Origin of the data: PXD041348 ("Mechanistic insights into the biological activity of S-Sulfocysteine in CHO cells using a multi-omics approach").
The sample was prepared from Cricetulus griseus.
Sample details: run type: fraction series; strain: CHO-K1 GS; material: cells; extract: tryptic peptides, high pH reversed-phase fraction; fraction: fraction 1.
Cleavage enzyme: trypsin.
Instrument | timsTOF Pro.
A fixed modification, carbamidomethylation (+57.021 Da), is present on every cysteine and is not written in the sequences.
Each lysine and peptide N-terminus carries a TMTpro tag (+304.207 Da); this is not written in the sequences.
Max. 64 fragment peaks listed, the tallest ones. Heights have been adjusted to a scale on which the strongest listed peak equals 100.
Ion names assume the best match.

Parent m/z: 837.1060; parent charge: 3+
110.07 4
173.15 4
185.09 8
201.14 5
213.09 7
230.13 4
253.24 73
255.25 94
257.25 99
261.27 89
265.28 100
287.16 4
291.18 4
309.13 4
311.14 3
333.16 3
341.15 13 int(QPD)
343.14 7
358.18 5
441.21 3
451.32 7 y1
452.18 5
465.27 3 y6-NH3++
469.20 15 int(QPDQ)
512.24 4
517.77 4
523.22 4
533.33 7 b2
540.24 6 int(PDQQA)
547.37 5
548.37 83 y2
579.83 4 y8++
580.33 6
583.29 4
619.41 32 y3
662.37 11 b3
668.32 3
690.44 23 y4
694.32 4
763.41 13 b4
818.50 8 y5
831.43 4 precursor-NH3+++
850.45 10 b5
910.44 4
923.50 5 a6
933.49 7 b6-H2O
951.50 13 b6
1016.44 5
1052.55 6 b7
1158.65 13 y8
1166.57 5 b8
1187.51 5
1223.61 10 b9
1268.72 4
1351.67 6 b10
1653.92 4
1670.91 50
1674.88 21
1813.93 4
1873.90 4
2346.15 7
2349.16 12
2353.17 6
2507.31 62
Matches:
#1 EVETSTTNGQPDQQAAPK: 0.99
Chemical formula: C93[13C]14H175N25[15N]4O39; Theoretical neutral mass: 2508.2953 Da; Precursor error: +0.3 ppm; Explained intensity: 29%; Bond coverage: 14 of 17; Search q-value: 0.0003; Precursor neutral mass: 2508.296 Da; Cleavage: one end was not made by the enzyme; Order taken from the database: E1-V2, P11-Q13